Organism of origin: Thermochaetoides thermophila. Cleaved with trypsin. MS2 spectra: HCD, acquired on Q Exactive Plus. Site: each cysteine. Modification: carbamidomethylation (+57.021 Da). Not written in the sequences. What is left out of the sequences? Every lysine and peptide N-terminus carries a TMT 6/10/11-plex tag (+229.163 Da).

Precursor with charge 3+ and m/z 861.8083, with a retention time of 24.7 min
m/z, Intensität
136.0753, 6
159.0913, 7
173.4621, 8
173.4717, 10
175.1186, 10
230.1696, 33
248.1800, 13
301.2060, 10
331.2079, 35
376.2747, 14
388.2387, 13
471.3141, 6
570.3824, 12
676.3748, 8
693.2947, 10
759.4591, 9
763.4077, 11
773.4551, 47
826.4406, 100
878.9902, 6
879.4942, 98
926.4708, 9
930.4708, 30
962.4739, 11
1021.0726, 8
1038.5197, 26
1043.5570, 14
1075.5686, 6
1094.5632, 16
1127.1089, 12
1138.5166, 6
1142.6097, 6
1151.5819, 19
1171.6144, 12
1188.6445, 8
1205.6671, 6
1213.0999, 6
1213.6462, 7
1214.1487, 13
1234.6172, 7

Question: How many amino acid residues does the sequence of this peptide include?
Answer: Residues: 20.

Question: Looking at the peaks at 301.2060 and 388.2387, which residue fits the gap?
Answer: Peak-to-peak difference 87.0327; matches serine (S), residue mass 87.0320.

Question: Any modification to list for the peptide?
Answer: None.

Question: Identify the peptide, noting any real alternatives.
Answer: ASPNYAELLKPDPSVPDGVR (confident)

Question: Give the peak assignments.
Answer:
m/z 826.4406: y8
m/z 879.4942: b12^2
m/z 773.4551: b10^2
m/z 331.2079: y3
m/z 230.1696: tag ion
m/z 1038.5197: y10
m/z 388.2387: b2
m/z 1171.6144: b9-NH3
m/z 1127.1089: b17^2
m/z 962.4739: b7
m/z 175.1186: y1
m/z 301.2060: b1
m/z 1021.0726: b15^2
m/z 1188.6445: b9
m/z 1075.5686: b8
m/z 136.0753: immonium Y